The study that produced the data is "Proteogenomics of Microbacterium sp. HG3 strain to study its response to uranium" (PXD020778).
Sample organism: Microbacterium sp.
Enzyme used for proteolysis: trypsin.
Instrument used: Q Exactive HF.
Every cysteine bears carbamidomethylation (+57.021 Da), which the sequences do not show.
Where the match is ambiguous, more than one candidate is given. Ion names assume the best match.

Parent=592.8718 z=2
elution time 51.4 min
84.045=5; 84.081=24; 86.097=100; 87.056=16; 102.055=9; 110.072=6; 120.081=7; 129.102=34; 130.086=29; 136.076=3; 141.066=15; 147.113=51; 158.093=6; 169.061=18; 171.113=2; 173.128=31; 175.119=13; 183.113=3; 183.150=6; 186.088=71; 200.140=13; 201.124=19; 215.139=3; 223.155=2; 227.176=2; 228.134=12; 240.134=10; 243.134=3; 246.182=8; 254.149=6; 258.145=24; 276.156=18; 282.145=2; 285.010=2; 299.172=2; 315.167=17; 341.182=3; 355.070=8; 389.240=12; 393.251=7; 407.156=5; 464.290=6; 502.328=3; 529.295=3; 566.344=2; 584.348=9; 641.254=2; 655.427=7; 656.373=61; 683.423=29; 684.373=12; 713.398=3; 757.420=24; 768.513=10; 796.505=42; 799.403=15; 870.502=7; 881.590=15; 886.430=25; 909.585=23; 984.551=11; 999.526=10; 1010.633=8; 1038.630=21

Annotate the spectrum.
ion	m/z
immonium E-H2O	84.045
immonium K-NH3	84.081
immonium L/I	86.097
immonium E	102.055
y(1)-H2O	129.102
y(1)-NH3	130.086
y(1)	147.113
y(2)-H2O	258.145
y(2)	276.156
y(3)	389.240
y(4)	502.328
b(6)-H2O	566.344
b(6)	584.348
a(7)	655.427
b(7)	683.423
a(8)	768.513
b(8)	796.505
a(9)	881.590
b(9)	909.585
y(10)-H2O	1010.633
b(10)	1038.630

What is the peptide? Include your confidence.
{"RGVGLTVLLEK": 0.99}
Further peaks fit a co-eluting peptide: ANLSDGYAFVK (2+, m/z 592.80): b(2) 186.088, y(2) 246.182, b(3) 299.172, y(3) 393.251, y(4) 464.290, y(6) 684.373, y(7) 799.403, y(8) 886.430